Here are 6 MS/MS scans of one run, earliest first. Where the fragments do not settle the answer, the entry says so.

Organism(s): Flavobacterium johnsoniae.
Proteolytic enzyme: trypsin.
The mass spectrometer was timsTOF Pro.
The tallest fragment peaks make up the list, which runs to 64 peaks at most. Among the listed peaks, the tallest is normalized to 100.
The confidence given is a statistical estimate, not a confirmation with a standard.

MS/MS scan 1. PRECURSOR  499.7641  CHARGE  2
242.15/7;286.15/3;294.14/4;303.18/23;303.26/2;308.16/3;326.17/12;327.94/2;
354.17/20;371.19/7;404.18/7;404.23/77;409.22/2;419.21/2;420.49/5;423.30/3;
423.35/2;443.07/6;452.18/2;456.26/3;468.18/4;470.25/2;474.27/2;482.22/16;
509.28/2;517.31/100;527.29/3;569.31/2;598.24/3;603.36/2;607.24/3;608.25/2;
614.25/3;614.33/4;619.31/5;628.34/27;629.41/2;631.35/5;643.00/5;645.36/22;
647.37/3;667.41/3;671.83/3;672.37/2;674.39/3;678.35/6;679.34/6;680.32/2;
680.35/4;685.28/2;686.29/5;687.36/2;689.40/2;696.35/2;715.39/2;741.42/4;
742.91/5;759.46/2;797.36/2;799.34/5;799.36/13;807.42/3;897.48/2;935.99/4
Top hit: none found

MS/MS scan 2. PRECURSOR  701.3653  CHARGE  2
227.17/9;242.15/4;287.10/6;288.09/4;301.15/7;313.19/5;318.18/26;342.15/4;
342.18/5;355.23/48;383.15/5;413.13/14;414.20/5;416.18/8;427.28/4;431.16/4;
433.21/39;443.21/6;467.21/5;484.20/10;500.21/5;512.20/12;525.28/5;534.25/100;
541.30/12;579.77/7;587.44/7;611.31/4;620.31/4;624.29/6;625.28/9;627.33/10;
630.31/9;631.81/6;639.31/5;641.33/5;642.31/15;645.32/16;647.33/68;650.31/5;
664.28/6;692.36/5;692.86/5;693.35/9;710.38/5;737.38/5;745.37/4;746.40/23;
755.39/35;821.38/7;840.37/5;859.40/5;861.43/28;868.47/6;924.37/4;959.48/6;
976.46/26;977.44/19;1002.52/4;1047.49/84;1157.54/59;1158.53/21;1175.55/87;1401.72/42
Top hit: unidentified
Seems to contain ions of: LLQADDVITNNGK (2+), giving y3 318.18, b3 355.23, b5 541.30, b7 755.39, b8 868.47

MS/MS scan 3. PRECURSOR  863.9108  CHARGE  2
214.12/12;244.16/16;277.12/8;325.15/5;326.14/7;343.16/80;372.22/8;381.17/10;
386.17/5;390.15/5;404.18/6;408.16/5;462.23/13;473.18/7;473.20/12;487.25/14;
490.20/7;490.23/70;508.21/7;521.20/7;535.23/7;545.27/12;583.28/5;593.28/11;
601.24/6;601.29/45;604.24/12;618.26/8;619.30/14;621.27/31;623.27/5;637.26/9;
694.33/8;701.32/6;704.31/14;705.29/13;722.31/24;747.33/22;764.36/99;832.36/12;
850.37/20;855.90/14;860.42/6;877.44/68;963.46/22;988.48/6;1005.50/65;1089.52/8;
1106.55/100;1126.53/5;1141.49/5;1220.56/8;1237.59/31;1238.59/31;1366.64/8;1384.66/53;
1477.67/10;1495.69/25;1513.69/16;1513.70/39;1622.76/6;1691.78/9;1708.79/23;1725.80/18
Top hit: not identified

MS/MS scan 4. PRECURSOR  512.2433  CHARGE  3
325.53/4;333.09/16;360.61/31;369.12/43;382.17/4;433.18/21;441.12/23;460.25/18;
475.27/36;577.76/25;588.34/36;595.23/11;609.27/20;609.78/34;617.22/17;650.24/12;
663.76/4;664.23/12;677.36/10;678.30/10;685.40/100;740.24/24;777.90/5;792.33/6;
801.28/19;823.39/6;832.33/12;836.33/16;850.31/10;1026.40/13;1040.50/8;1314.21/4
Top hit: unidentified

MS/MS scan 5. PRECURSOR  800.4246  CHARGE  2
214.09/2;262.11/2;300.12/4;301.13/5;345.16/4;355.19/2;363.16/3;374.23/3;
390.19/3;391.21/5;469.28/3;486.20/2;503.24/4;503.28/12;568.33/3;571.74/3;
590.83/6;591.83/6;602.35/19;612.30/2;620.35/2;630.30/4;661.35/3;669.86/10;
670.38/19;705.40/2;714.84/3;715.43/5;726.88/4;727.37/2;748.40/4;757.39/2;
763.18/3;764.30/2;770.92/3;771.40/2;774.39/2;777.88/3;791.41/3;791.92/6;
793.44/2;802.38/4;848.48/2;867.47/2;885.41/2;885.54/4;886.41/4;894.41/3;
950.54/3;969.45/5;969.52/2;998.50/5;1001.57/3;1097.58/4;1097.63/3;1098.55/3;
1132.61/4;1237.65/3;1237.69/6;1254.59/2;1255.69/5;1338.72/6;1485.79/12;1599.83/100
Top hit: DIEREIEIVINEK
Confidence in the match: about even, 50%
Peaks accounted for:
- y3, 390.19
- y4, 503.28
- y5, 602.35
- y6, 715.43
- b12++, 727.37
- precursor-H2O++, 791.41
- precursor-NH3++, 791.92
- b7, 885.41
- b8, 998.50
- b9, 1097.58

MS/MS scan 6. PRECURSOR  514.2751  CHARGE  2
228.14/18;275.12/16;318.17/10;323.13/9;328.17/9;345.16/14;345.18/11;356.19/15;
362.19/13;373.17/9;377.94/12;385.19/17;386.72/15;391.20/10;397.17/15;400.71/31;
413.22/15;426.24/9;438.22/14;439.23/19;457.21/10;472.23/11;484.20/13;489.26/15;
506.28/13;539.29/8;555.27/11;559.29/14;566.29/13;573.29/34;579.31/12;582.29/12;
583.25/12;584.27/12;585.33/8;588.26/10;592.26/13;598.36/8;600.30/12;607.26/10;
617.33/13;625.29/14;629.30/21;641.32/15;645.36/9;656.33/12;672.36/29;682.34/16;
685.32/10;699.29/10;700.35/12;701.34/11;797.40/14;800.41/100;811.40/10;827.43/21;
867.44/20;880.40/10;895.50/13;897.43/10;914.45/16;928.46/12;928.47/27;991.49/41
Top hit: none found